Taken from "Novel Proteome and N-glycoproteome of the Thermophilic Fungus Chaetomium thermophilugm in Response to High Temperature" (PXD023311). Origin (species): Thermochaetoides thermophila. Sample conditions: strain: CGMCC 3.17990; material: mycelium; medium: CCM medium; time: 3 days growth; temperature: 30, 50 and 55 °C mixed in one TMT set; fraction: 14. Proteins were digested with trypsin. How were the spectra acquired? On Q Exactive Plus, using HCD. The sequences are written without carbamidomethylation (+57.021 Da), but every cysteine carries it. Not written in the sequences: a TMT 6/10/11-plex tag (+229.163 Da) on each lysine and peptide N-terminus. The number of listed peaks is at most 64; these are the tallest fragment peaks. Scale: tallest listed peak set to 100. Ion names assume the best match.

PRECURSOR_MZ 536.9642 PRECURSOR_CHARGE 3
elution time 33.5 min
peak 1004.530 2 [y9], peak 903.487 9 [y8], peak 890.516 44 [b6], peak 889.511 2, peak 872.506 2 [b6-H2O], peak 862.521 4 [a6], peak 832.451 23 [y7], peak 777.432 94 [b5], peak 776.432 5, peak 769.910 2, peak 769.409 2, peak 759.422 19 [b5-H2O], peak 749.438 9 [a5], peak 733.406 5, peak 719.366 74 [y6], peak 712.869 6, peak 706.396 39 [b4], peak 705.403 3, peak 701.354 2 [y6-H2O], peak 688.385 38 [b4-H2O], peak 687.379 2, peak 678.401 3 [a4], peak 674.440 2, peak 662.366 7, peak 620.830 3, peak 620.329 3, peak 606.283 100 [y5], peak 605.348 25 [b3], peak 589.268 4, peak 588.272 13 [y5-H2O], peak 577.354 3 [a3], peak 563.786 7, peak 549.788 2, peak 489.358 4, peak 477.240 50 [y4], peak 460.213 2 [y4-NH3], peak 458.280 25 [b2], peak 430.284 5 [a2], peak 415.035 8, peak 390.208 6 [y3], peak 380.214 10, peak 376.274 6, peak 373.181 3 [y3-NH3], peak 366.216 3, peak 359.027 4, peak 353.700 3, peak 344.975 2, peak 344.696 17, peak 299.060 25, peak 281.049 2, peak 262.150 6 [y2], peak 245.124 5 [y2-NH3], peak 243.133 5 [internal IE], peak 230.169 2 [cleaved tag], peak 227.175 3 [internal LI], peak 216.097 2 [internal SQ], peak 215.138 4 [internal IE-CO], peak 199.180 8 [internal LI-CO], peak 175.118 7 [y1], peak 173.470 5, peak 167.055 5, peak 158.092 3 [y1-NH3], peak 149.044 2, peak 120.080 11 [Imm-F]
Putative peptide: DIFTALIESQSR
Match probability: 0.99
Not ruled out: none
Modified residues: only the fixed ones | Calculated mass: 1607.8722 Da | Mass error: -0.9 ppm | Intensity explained: 81% | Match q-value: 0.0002 | Species: Chaetomium thermophilum | Neutral mass: 1607.871 Da